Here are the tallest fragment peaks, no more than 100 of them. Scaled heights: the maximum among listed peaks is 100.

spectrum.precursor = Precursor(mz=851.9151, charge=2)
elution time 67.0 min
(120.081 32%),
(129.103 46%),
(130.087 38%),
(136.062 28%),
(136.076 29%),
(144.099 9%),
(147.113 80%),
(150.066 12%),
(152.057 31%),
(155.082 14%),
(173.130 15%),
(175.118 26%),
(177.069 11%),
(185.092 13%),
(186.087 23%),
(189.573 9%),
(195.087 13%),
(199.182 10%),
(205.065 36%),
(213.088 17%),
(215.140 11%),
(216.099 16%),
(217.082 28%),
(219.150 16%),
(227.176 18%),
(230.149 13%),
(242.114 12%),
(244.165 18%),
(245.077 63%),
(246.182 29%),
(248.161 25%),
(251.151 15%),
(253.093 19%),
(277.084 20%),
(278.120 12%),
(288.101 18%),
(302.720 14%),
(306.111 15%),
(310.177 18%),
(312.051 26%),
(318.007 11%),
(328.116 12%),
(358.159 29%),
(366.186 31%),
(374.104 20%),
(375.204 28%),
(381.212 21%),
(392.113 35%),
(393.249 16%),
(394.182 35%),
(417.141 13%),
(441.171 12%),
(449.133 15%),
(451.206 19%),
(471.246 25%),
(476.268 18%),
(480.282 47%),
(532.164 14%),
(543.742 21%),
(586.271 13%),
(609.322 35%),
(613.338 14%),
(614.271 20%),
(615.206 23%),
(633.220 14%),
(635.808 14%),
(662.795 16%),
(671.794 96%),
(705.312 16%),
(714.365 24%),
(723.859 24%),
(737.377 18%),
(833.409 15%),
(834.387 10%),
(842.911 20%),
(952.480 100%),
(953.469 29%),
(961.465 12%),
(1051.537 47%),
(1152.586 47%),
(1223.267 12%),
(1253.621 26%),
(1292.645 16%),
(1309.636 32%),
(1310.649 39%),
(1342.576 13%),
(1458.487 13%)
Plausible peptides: {"GAGAHGYFEVTHDITK": "99%"}
Chemical formula: C76H111N21O24; Intensity explained: 34%; Bonds covered: 11 of 15; Source protein: Catalase-2 (ctl-1, O61235); Position in protein: 74-89; Neutral mass: 1701.816 Da
Marked peaks:
147.113	y1
248.161	y2
476.268	y4
613.338	y5
714.365	y6
1309.636	y11
723.859	y12++
186.087	b3
394.182	b5
451.206	b6
614.271	b7
1342.576	b13
671.794	b13++
129.103	y1-H2O
130.087	y1-NH3
230.149	y2-H2O
662.795	b13-H2O++
366.186	a5
586.271	a7
842.911	precursor-H2O++
120.081	immonium F
136.076	immonium Y
1310.649	y11 M+1

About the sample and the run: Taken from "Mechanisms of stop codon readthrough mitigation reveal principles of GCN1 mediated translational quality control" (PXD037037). Species in the dataset: Caenorhabditis elegans and Homo sapiens. Digestion of the proteins employed trypsin. Spectra were acquired by HCD fragmentation; the instrument was Q Exactive HF.